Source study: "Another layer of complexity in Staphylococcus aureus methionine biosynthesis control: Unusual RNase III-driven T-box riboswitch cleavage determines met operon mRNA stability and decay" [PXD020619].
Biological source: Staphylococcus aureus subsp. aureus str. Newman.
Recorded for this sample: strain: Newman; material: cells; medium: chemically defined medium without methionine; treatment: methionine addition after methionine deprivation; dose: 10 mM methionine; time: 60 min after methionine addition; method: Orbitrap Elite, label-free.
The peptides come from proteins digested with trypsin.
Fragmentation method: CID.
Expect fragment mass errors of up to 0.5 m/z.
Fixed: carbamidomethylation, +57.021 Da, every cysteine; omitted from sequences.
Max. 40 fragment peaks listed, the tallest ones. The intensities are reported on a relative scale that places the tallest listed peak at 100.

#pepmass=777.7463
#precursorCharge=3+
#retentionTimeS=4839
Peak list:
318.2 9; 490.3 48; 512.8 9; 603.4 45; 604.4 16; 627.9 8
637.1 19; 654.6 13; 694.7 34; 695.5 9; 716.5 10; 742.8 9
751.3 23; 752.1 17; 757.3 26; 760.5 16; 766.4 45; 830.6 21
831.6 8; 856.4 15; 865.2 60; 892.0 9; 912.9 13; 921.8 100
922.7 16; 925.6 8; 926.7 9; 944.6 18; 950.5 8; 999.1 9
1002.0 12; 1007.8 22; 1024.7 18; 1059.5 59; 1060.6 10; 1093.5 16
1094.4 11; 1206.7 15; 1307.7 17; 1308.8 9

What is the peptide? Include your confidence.
KLKPEDTIVTFDNGGIIGDGNK (prob. 99%)

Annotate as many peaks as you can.
y3 = 318.2, y5 = 490.3, y6 = 603.4, y6 13C = 604.4, b11-H2O++ = 627.9, b11++ = 637.1, y13++ = 654.6, b12++ = 694.7, y7 = 716.5, b13++ or y15-H2O++ = 751.3, y15++ = 760.5, y9 = 830.6, y9 13C = 831.6, b16++ = 865.2, b17++ = 921.8, b8 = 925.6, y10 = 944.6, b18++ = 950.5, b19++ = 1007.8, b9 = 1024.7, y11 = 1059.5, y11 13C = 1060.6, y12 = 1206.7, y13 = 1307.7, y13 13C = 1308.8

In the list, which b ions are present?
b8, b9, b11, b12, b16, b17, b18 and b19.

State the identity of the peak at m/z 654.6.
m/z: 654.6 | Ion: y13++ | Description: the last 13 residues (TFDNGGIIGDGNK), charge 2+

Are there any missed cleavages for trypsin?
Missed sites: 1, after K1.

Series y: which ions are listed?
y3, y5, y6, y7, y9, y10, y11, y12, y13 and y15.